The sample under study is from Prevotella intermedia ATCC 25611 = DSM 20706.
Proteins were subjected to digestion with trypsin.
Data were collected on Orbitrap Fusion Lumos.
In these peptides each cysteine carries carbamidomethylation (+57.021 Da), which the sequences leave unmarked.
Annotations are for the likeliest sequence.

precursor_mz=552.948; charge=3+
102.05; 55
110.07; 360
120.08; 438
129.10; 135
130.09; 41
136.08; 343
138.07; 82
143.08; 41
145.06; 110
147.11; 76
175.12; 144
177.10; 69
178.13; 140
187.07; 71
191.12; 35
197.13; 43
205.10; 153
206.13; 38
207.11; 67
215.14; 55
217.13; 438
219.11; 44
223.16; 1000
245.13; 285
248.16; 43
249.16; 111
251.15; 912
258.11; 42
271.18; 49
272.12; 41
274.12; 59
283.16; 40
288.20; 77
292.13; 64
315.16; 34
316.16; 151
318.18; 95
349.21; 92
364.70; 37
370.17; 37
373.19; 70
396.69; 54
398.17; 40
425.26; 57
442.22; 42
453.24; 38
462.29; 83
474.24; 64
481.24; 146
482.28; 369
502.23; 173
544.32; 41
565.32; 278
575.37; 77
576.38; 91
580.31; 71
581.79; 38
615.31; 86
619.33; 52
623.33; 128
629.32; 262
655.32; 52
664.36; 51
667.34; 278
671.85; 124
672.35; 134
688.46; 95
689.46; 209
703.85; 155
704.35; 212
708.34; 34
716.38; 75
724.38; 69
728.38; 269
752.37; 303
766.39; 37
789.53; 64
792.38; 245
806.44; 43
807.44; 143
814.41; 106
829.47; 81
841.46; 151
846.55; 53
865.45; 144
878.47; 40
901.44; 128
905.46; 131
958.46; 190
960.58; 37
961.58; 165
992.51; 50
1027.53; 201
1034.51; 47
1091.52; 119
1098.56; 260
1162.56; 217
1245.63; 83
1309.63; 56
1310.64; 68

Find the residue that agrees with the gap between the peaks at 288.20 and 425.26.
Subtraction gives 137.06, which matches the residue mass of histidine (H) (137.06).

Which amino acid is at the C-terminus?
That is arginine (R).

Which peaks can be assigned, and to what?
175.12 -> y1, 288.20 -> y2, 425.26 -> y3, 482.28 -> y4, 629.32 -> y5, 315.16 -> y5^2, 792.38 -> y6, 396.69 -> y6^2, 905.46 -> y7, 453.24 -> y7^2, 1034.51 -> y8, 1091.52 -> y9, 1162.56 -> y10, 581.79 -> y10^2, 1309.63 -> y11, 655.32 -> y11^2, 703.85 -> y12^2, 251.15 -> b2, 623.33 -> b6, 752.37 -> b7, 865.45 -> b8, 271.18 -> y2-NH3, 565.32 -> y5-CH4SO, 283.16 -> y5-CH4SO^2, 728.38 -> y6-CH4SO, 364.70 -> y6-CH4SO^2, 841.46 -> y7-CH4SO, 1027.53 -> y9-CH4SO, 1098.56 -> y10-CH4SO, 1245.63 -> y11-CH4SO, 671.85 -> y12-CH4SO^2, 223.16 -> a2, 724.38 -> a7, 187.07 -> int GE, 191.12 -> int FA-CO, 217.13 -> int PF-CO, 219.11 -> int FA, 245.13 -> int PF, 258.11 -> int AGE, 316.16 -> int PFA, 373.19 -> int PFAG, 502.23 -> int PFAGE, 615.31 -> int PFAGEL, 102.05 -> imm. E, 110.07 -> imm. H, 120.08 -> imm. F, 136.08 -> imm. Y, 672.35 -> y12-CH4SO^2 iso1, 704.35 -> y12^2 iso1, 1310.64 -> y11 iso1

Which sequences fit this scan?
HLPFAGELYM(+15.99)GHLR
How sure: 0.99
Runners-up: -
Likely interfering peptide: FGSFSVYGGGK/2 at m/z 553.27, with 147.11 -> y1, 205.10 -> b2, 292.13 -> b3, 318.18 -> y4, 481.24 -> y5, 580.31 -> y6, 667.34 -> y7, 814.41 -> y8, 901.44 -> y9, 958.46 -> y10